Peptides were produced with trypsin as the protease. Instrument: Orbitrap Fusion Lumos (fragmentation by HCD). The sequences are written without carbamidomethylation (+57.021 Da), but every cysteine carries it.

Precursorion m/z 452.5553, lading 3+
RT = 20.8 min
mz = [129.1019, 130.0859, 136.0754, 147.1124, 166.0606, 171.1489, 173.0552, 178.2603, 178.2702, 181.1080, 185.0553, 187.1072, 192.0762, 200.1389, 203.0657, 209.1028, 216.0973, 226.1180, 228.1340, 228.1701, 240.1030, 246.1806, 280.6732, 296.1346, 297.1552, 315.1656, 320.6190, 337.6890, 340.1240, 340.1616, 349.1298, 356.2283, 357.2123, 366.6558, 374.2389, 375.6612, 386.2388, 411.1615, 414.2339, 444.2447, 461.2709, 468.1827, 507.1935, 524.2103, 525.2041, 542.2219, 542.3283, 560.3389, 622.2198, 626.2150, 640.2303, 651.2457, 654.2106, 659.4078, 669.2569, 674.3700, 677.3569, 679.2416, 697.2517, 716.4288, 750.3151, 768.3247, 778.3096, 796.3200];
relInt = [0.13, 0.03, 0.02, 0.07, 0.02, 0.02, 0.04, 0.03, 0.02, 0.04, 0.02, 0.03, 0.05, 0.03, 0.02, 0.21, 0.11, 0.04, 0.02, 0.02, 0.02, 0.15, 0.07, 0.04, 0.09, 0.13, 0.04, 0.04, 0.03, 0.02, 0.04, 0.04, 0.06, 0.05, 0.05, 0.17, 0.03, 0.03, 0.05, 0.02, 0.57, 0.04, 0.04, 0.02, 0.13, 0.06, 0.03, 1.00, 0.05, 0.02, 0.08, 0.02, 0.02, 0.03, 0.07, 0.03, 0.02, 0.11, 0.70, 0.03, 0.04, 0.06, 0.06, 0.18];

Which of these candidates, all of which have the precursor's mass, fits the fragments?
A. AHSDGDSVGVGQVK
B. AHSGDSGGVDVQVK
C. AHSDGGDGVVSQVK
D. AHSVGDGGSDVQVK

Answer: C
Per candidate, the matched b and y ions number 7 for A, 8 for B, 18 for C and 6 for D.

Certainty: confident
Peak identities:
129.1019	y1-H2O
130.0859	y1-NH3
147.1124	y1
173.0552	DG internal
181.1080	a2
185.0553	SD-H2O internal
187.1072	VS internal
200.1389	QV-CO internal
203.0657	SD internal
209.1028	b2
216.0973	SQ internal
228.1340	QV internal
228.1701	y2-H2O
246.1806	y2
280.6732	y5²⁺
296.1346	b3
297.1552	VSQ-H2O internal
315.1656	VSQ internal
320.6190	b7²⁺
340.1240	b8-H2O²⁺
349.1298	b8²⁺
356.2283	y3-H2O
357.2123	y3-NH3
374.2389	y3
411.1615	b4
414.2339	VVSQ internal
444.2447	y4-NH3
461.2709	y4
468.1827	b5
507.1935	b6-H2O
525.2041	b6
542.3283	y5-H2O
560.3389	y5
622.2198	b7-H2O
640.2303	b7
659.4078	y6
669.2569	a8
679.2416	b8-H2O
697.2517	b8
716.4288	y7
768.3247	a9
778.3096	b9-H2O
796.3200	b9